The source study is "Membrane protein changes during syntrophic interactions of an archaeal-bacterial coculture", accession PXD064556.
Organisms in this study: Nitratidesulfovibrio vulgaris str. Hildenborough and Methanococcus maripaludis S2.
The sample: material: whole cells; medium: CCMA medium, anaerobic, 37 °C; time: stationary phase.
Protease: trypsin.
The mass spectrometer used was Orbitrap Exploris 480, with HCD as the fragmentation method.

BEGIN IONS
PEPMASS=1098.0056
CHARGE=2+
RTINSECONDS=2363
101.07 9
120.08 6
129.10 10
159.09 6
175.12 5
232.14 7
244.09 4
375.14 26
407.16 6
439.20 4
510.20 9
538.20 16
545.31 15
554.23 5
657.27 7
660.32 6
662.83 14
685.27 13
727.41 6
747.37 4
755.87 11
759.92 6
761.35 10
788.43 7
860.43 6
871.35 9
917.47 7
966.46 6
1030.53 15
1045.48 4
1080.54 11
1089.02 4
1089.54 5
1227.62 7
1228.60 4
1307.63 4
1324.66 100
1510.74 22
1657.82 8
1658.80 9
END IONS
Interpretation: MDQYFWPFYEKDLAEGR
Certainty: confident
Modified residues: none | Elemental formula: C103H139N23O29S | Calculated mass: 2193.9830 Da | Precursor mass error: +6.2 ppm | Source protein: Isethionate sulfite-lyase (iseG, Q727N1) | Protein's organism: Nitratidesulfovibrio vulgaris
Explained peaks: {"y11": 1324.66, "b3": 375.14, "y12": 1510.74, "b4": 538.20, "y5": 545.31, "y11^2+": 662.83, "b5": 685.27, "y12^2+": 755.87, "y9": 1080.54, "imm. Q": 101.07, "b6": 871.35, "a4": 510.20, "y13": 1657.82, "y10": 1227.62, "y8": 917.47, "a5": 657.27, "y2": 232.14, "y7": 788.43, "internal DQY": 407.16, "imm. W": 159.09, "imm. F": 120.08, "y15-NH3^2+": 966.46, "internal DQYF": 554.23, "y1": 175.12, "internal DQ": 244.09, "y12-NH3^2+": 747.37, "internal QYF": 439.20, "y11-NH3": 1307.63}
Looks chimeric with: THFATADMGISGANFAVAETGTIGLVTNEGNAR, charge 3, m/z 1098.53; its peaks: y7 761.35, y8 860.43, y10 1030.53, b10 1045.48